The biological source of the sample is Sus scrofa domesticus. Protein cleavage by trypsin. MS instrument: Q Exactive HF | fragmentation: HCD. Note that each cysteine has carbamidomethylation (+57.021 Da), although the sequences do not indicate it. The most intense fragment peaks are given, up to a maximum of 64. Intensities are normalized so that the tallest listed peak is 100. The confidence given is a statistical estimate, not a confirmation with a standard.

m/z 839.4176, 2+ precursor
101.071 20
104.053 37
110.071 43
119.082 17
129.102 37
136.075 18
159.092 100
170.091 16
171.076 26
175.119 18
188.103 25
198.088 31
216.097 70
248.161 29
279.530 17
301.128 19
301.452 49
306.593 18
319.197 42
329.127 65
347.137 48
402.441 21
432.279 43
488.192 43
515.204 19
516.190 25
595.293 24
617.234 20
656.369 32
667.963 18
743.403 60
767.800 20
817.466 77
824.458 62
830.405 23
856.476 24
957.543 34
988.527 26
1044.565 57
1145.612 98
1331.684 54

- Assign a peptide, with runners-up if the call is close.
  * QSMWTSTISSHLATK 99%

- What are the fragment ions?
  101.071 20 a1
104.053 37 imm(M)
110.071 43 imm(H)
119.082 17 n/a
129.102 37 y1-H2O
136.075 18 n/a
159.092 100 imm(W)
170.091 16 n/a
171.076 26 n/a
175.119 18 n/a
188.103 25 a2
198.088 31 b2-H2O
216.097 70 b2
248.161 29 y2
279.530 17 n/a
301.128 19 n/a
301.452 49 n/a
306.593 18 n/a
319.197 42 y3
329.127 65 b3-H2O
347.137 48 b3
402.441 21 n/a
432.279 43 y4
488.192 43 n/a
515.204 19 b4-H2O
516.190 25 b4-NH3
595.293 24 n/a
617.234 20 b5-NH3
656.369 32 y6
667.963 18 n/a
743.403 60 y7
767.800 20 n/a
817.466 77 n/a
824.458 62 n/a
830.405 23 parent-H2O(2+)
856.476 24 n/a
957.543 34 y9
988.527 26 n/a
1044.565 57 y10
1145.612 98 y11
1331.684 54 y12